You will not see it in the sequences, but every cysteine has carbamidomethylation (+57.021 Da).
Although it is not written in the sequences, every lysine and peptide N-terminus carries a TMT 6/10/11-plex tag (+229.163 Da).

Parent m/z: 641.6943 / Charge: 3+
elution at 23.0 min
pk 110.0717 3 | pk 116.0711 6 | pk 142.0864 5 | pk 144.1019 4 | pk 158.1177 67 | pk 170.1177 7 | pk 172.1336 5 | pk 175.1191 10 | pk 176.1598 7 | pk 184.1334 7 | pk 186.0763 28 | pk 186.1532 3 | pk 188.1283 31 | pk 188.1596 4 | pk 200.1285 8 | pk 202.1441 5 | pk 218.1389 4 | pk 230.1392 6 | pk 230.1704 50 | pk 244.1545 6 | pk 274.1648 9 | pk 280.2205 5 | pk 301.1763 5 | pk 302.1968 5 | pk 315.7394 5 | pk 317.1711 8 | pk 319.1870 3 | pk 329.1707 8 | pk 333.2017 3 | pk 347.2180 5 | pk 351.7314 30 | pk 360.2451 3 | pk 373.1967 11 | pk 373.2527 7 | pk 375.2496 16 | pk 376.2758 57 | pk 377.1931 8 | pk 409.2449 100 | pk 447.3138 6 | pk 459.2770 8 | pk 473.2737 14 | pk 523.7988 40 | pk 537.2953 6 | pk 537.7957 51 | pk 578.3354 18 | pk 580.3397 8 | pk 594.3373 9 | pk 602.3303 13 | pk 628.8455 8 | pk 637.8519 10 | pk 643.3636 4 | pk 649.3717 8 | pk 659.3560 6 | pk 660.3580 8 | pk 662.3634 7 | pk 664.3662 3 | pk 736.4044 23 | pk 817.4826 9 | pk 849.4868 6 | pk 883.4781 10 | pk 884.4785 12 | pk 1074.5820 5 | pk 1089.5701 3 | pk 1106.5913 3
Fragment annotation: 409.2449 (b3++); 376.2758 (y1); 537.7957 (b5++); 230.1704 (cleaved tag); 351.7314 (b2++); 736.4044 (y5); 578.3354 (y3); 473.2737 (b4++); 637.8519 (b7++); 594.3373 (b6++); 817.4826 (b3); 628.8455 (b7-H2O++); 649.3717 (y4); 849.4868 (y6); 1074.5820 (b5); 664.3662 (b8-H2O++); 1089.5701 (y8-NH3); 1106.5913 (y8)
Best candidate: KDDQEISASDK - 99%
Modified residues: only the fixed ones; Error: +2.4 ppm; Organism: Mus musculus; Precursor neutral mass: 1922.061 Da; Termini: one end was not made by the enzyme; Order taken from the database: K1-D2, S9-D10

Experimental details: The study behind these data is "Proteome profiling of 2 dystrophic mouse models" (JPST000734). The sample originates from Mus musculus. Sample details: strain: C57BL/6 background; material: tibialis anterior muscle; health: mixed: healthy and Duchenne muscular dystrophy models; time: 80 weeks of age; multiplexed genotypes: wild type, mdx, mdx52 (3 mice each); fraction: IEF fraction 31. Digestion of the proteins employed trypsin. Acquisition details: instrument Q Exactive, fragmentation HCD.